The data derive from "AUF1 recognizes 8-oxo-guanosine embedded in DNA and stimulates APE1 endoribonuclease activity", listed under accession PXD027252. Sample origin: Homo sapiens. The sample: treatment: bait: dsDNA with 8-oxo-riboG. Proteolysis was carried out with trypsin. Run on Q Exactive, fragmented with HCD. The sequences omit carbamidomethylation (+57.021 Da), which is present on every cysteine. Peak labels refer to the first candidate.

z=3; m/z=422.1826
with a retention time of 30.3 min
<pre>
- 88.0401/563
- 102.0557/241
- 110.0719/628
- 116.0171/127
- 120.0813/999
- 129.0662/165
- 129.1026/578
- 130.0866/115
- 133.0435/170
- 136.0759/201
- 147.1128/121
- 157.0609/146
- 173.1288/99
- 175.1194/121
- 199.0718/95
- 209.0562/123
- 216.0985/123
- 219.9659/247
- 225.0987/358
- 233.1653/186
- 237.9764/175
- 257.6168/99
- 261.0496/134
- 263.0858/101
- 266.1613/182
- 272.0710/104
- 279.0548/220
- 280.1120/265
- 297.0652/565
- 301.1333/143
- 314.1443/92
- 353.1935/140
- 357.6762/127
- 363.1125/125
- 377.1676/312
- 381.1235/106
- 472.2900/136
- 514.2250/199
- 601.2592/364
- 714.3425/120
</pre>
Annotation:
  377.1676 y3
  514.2250 y4
  257.6168 y4++
  601.2592 y5
  301.1333 y5++
  714.3425 y6
  357.6762 y6++
  216.0985 a2
  353.1935 int(SHK)
  88.0401 Imm-D
  102.0557 Imm-E
  110.0719 Imm-H
  120.0813 Imm-F
  133.0435 Imm-C(cam)
Proposed sequence: NECFLSHKDD
Match probability: 75%
Not ruled out: another sequence or form - 25%
Precursor neutral mass: 1263.526 Da